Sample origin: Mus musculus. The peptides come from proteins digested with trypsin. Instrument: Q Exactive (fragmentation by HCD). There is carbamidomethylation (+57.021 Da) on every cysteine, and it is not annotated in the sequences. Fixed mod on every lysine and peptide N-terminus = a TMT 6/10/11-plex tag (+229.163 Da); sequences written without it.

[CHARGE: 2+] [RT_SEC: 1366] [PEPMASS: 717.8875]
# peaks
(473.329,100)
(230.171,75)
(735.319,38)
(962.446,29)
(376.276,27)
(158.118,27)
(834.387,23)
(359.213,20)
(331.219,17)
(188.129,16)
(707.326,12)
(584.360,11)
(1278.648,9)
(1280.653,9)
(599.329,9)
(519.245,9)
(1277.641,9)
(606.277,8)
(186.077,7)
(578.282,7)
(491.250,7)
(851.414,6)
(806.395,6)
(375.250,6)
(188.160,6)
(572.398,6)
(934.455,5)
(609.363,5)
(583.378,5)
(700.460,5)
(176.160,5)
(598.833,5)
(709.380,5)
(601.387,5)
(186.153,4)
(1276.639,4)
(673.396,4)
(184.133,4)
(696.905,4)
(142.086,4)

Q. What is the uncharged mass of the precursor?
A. Multiplying (m/z − 1.00728) by 2 gives a neutral mass of 1433.760 Da.

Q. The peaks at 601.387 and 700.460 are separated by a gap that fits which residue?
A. Between the peaks lies a gap of 99.073, matching valine (V), for which the residue mass is 99.068.

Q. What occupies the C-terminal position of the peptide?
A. It is lysine (K).

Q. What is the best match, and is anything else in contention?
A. ECSEVQPK
Match confidence: 0.99

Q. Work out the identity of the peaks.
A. 376.276 -> y1, 473.329 -> y2, 601.387 -> y3, 700.460 -> y4, 359.213 -> b1, 519.245 -> b2, 606.277 -> b3, 735.319 -> b4, 834.387 -> b5, 962.446 -> b6, 583.378 -> y3-H2O, 584.360 -> y3-NH3, 331.219 -> a1, 491.250 -> a2, 578.282 -> a3, 707.326 -> a4, 806.395 -> a5, 934.455 -> a6, 709.380 -> prec-NH3^2+, 230.171 -> cleaved tag